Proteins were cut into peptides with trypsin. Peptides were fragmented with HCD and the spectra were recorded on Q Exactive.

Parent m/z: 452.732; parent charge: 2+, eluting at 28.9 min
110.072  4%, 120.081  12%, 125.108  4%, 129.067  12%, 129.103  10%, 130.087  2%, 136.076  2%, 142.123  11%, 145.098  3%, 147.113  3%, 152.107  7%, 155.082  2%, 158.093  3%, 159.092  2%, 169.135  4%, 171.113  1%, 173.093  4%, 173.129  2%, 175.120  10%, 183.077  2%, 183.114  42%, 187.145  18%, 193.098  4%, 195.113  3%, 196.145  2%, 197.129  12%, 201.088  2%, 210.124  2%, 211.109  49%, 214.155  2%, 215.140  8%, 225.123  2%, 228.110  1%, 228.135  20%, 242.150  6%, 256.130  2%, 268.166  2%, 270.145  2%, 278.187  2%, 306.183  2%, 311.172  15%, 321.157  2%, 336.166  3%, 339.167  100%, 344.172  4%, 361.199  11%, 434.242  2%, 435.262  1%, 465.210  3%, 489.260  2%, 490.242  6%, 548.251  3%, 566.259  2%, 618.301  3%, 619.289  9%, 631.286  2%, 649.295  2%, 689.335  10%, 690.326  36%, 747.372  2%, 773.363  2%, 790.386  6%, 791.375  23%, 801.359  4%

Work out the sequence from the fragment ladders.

Neutral mass 903.449 Da (precursor m/z 452.732, 2+).

With water plus a proton (19.018) as the starting point, the y ladder from the C-terminus reads:
y1 175.120: +156.102 = R
y2 361.199: +186.079 = W
y3 490.242: +129.043 = perhaps E
y4 619.289: +129.047 = E
y5 690.326: +71.037 = A
y6 791.375: +101.049 = T
Gap from the last y ion to MH+: 113.08 = L/I

Putting the steps together: LTAE{129.043}WR. This is not a full sequence. Any L could be I.

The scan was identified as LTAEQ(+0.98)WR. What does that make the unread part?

Q(+0.98) weighs 129.043, for the gap of 129.043.
The peptide's calculated mass is 903.445 Da.

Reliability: 0.99
Peak assignments:
158.093 y1-NH3
159.092 imm. W
175.120 y1
187.145 a2
197.129 b2-H2O
215.140 b2
268.166 b3-H2O
344.172 y2-NH3
361.199 y2
490.242 y3
619.289 y4
690.326 y5
773.363 y6-H2O
791.375 y6